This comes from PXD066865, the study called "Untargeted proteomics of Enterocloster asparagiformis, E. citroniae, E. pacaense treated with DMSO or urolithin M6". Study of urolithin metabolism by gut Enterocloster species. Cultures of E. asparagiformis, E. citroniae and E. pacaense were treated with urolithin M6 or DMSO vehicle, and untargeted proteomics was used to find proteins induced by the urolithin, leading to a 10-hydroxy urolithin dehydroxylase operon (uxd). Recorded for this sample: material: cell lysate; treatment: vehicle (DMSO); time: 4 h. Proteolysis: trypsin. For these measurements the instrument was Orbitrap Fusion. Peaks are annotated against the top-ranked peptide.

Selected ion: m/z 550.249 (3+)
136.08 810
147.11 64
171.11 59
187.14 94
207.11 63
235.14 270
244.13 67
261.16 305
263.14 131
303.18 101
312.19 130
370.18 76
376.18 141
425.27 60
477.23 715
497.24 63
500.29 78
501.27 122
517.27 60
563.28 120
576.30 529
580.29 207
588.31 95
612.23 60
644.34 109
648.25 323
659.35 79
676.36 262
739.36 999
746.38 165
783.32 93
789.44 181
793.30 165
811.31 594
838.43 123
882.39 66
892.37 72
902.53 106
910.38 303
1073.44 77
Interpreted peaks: 147.11 (y1 +K), 261.16 (y2 +N), 376.18 (y3 +D), 477.23 (y4 +T), 576.30 (y5 +V), 739.36 (y6 +Y), 370.18 (y6^2+), 838.43 (y7 +V), 648.25 (b6), 811.31 (b7 +Y), 910.38 (b8 +V), 1073.44 (b9 +Y), 244.13 (y2-17), 793.30 (b7-18), 892.37 (b8-18), 783.32 (a7), 882.39 (a8), 235.14 (internal YV-28), 263.14 (internal YV), 136.08 (imm. Y)
Ranking:
- SK(+58.01)DGSDYVYVTDNK	favoured, 65%
- none of these	outside chance, 35%
Measured neutral mass: 1647.725 Da